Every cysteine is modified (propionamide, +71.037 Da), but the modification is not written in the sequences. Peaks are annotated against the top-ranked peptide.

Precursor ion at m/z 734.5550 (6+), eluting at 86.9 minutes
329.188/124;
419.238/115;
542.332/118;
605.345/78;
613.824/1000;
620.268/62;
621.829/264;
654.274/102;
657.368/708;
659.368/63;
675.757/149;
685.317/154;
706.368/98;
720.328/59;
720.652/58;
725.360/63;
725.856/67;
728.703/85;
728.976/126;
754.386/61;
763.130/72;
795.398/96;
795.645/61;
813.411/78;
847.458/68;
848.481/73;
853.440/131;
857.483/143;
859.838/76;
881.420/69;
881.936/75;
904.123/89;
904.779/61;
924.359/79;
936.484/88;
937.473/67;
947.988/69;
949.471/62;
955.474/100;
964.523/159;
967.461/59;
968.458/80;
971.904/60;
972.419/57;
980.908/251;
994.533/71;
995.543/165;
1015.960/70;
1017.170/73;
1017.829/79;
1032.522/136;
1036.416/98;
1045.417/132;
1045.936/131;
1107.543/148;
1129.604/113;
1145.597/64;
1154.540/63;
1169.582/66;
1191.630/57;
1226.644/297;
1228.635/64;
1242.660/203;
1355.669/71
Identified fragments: 657.368 y6 | 857.483 y8 | 329.188 y6^2+ | 542.332 y10^2+ | 1017.170 b27^3+
Proposed sequence: EAWEEKPINTALSAEHRPENLHGVPGWQAALLSLPGITNR, probability 0.60 / other, probability 0.40

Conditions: The sample material stems from Homo sapiens. Enzyme used for proteolysis: trypsin. The measurements used Q Exactive HF as the mass spectrometer and HCD for fragmentation.